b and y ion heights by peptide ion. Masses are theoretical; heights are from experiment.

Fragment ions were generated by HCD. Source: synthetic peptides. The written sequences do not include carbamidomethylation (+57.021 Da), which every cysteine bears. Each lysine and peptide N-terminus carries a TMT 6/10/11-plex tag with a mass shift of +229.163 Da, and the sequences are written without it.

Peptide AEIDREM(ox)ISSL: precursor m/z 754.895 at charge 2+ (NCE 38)
132.1019	12	y1
219.1339	33	y2
301.2073	36	b1
306.1660	13	y3
407.7346	29	b5 2+
419.2500	2	y4
430.2499	55	b2
472.2560	31	b6 2+
545.7737	13	b7 2+
602.3157	6	b8 2+
645.8317	12	b9 2+
658.3609	100	b4
689.3477	11	b10 2+
814.4620	2	b5
851.4291	8	y7
943.5046	2	b6
966.4561	4	y8
1079.5402	2	y9
1290.6561	36	b9

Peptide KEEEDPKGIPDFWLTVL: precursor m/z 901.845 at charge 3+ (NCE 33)
231.1703	20	y2
332.2180	4	y3
358.7390	4	b2 2+
423.2603	2	b3 2+
487.7816	4	b4 2+
545.2950	74	b5 2+
587.4281	2	b1
772.4504	11	b7 2+
800.9611	17	b8 2+
845.5133	2	b3
857.5032	100	b9 2+
963.5430	43	b11 2+
1037.0771	50	b12 2+
1089.5829	33	b5
1130.1168	39	b13 2+
1186.6589	17	b14 2+
1237.1827	4	b15 2+

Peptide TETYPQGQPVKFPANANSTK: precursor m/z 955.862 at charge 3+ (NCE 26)
331.2179	8	b1
376.2757	10	y1
460.2605	13	b2
477.3234	7	y2
516.2878	10	y8 2+
561.3082	11	b3
564.3555	10	y3
678.3984	7	y4
724.3715	52	b4
749.4355	10	y5
768.4509	20	y10 2+
844.4746	72	b11 2+
866.5115	84	y12 2+
918.0088	100	b12 2+
930.5408	7	y13 2+
949.4828	11	b6
959.0516	13	y14 2+
1002.0538	7	b14 2+
1031.5682	54	y8
1071.6072	48	y16 2+
1094.5938	7	b16 2+
1134.5629	25	b8
1153.1389	10	y17 2+
1178.6367	18	y9
1203.6627	8	y18 2+